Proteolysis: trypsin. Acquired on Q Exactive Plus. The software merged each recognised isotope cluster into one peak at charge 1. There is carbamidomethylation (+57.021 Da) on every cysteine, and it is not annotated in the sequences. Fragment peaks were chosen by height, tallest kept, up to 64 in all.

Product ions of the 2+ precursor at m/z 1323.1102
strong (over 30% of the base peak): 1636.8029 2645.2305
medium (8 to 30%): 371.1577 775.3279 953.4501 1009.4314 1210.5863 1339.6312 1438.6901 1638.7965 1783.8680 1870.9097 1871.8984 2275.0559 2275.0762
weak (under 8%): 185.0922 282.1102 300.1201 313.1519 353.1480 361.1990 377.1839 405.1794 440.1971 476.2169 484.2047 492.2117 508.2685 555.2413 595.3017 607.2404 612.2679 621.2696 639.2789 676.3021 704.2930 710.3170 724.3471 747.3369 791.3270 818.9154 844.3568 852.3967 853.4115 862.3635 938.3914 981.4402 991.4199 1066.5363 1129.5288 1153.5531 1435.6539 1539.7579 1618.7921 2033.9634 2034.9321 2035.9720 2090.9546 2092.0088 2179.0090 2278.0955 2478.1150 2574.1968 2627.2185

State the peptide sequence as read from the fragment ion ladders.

Precursor m/z 1323.1102 at 2+ works out to 2644.206 Da neutral mass.

From a start of water plus a proton (19.018), the y ions read from the C-terminal end:
y2 361.1990: +342.1812 = tentatively R + W, order unknown
y3 508.2685: +147.0695 = F
y4 595.3017: +87.0332 = S
y5 724.3471: +129.0454 = E
y6 852.3967: +128.0496 = Q
y7 953.4501: +101.0534 = T
y8 1066.5363: +113.0862 = L/I
y9 1153.5531: +87.0168 = S
y10 1210.5863: +57.0332 = G
y11 1339.6312: +129.0449 = E
y12 1438.6901: +99.0589 = V
y14 1636.8029: +198.1128 = tentatively P + T, order unknown
y15 1783.8680: +147.0651 = F
y16 1870.9097: +87.0417 = S
y17 2033.9634: +163.0537 = Y
y? 2275.0762: +241.1128 = an unread stretch
y? 2574.1968: +299.1206 = an unread stretch
From the end of the y ladder to the whole peptide (MH+): 71.02 = A

b ions read from the N-terminal end; the starting point is a proton (1.007):
b? 371.1577: +370.1504 = an unread stretch
b? 555.2413: +184.0836 = tentatively P + S, order unknown
b? 612.2679: +57.0266 = G
b? 775.3279: +163.0600 = Y
b? 862.3635: +87.0356 = S
b? 1009.4314: +147.0679 = F
b? 1435.6539: +426.2225 = an unread stretch

Sequence with mass gaps: A<299.1206><184.0836>GYSF<198.1128>VEGSLTQESF<342.1812>. Mass does not tell L from I, so L stands for either.

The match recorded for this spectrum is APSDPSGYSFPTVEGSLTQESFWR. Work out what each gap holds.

Gap 299.1206 -> PSD (299.112)
Gap 184.0836 -> PS (184.085)
Gap 198.1128 -> PT (198.100)
Gap 342.1812 -> WR (342.180)
Total: 2644.208 Da calculated, 2644.206 Da from the precursor.

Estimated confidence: 99%
Ions assigned: 185.0922: internal PS, 282.1102: internal PSD-18, 300.1201: internal PSD, 353.1480: b4-18, 361.1990: y2, 371.1577: b4, 405.1794: internal PSGY, 484.2047: internal PSDPS, 492.2117: internal QESF, 508.2685: y3, 555.2413: b6, 595.3017: y4, 612.2679: b7, 639.2789: internal PSGYSF, 724.3471: y5, 747.3369: a8, 775.3279: b8, 818.9154: y14^2, 844.3568: b9-18, 852.3967: y6, 862.3635: b9, 953.4501: y7, 981.4402: a10, 991.4199: b10-18, 1009.4314: b10, 1066.5363: y8, 1129.5288: y20-17^2, 1153.5531: y9, 1210.5863: y10, 1339.6312: y11, 1435.6539: b14, 1438.6901: y12, 1539.7579: y13, 1618.7921: y14-18, 1636.8029: y14, 1783.8680: y15, 1870.9097: y16, 1871.8984: y16 M+1, 2033.9634: y17, 2090.9546: y18, 2275.0762: y20, 2574.1968: y23, 2645.2305: p